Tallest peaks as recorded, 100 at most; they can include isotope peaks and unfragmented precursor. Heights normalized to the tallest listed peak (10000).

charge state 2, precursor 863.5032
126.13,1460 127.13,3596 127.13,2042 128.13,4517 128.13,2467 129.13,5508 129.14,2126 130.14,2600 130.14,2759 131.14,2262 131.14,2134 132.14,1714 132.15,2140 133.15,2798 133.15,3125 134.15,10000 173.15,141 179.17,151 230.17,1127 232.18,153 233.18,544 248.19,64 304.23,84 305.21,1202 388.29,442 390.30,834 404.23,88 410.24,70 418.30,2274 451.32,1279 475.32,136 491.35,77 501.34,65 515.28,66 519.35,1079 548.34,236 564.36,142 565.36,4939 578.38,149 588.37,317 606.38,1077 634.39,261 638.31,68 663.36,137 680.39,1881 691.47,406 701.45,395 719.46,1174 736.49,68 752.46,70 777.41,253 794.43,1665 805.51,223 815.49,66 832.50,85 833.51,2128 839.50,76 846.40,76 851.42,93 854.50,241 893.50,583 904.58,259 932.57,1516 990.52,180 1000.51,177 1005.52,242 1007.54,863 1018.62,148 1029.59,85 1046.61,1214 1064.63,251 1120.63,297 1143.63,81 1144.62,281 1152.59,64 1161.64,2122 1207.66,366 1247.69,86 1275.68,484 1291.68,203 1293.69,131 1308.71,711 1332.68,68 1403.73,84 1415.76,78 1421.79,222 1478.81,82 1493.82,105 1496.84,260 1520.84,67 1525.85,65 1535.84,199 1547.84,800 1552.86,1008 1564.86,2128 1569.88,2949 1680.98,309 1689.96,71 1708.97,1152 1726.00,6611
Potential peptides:
1. (tmtpro)-LTSLNVNN(deam)NK(tmtpro)	0.99
Chemical formula: C62[13C]14H130N16[15N]4O24
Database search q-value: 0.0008
From protein: Mimecan (OGN, A0A9F2N9E9)
Residues: 188-197
Protein's organism: Python bivittatus
Annotation:
- 451.32: y1
- 565.36: y2
- 680.39: y3
- 794.43: y4
- 893.50: y5
- 1007.54: y6
- 1120.63: y7
- 1207.66: y8
- 1308.71: y9
- 418.30: b1
- 519.35: b2
- 606.38: b3
- 719.46: b4
- 833.51: b5
- 932.57: b6
- 1046.61: b7
- 1161.64: b8
- 1275.68: b9
- 548.34: y2-NH3
- 663.36: y3-NH3
- 777.41: y4-NH3
- 990.52: y6-NH3
- 1291.68: y9-NH3
- 501.34: b2-H2O
- 588.37: b3-H2O
- 701.45: b4-H2O
- 815.49: b5-H2O
- 1029.59: b7-NH3
- 1143.63: b8-H2O
- 1144.62: b8-NH3
- 390.30: a1
- 491.35: a2
- 578.38: a3
- 691.47: a4
- 805.51: a5
- 904.58: a6
- 1018.62: a7
- 1247.69: a9
- 854.50: parent-H2O(2+)
- 1726.00: parent
- 305.21: intact tag
- 126.13: reporter
- 127.13: reporter
- 127.13: reporter
- 128.13: reporter
- 128.13: reporter
- 129.13: reporter
- 129.14: reporter
- 130.14: reporter
- 130.14: reporter
- 131.14: reporter
- 131.14: reporter
- 132.14: reporter
- 132.15: reporter
- 133.15: reporter
- 133.15: reporter
- 134.15: reporter

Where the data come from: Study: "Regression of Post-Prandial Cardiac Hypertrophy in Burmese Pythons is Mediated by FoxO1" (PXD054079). Sample organism: Python bivittatus. Experimental condition: material: heart ventricle tissue; mixed: pooled feeding timepoints (TMT multiplex). Cleaved with trypsin. Run on Q Exactive HF-X. The peak lists were processed by MaxQuant, which moves fragments of known charge to their 1+ m/z.